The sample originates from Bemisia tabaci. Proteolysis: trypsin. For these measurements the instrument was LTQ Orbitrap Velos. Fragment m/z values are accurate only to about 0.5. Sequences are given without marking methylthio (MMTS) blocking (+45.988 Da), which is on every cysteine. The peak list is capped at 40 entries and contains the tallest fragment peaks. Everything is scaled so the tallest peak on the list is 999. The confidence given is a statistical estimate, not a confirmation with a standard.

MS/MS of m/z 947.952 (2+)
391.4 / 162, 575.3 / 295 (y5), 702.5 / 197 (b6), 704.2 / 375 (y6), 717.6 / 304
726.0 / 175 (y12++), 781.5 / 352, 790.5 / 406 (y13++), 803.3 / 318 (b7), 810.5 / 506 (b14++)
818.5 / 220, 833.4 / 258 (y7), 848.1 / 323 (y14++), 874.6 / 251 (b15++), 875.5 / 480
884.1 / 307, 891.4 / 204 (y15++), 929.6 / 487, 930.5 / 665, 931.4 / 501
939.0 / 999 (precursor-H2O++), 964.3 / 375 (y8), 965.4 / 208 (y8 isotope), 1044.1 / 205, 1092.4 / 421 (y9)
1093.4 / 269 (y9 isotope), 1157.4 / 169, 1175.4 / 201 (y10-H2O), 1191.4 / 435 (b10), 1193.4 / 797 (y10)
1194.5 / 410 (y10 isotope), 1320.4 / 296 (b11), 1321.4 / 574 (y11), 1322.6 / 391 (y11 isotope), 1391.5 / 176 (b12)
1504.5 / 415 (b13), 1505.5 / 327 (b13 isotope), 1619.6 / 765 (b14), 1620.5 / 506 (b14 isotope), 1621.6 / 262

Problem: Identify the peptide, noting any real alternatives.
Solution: LSDEEKTKMEEAIDEK, 99%

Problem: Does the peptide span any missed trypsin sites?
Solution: 2, namely after K6 and K8.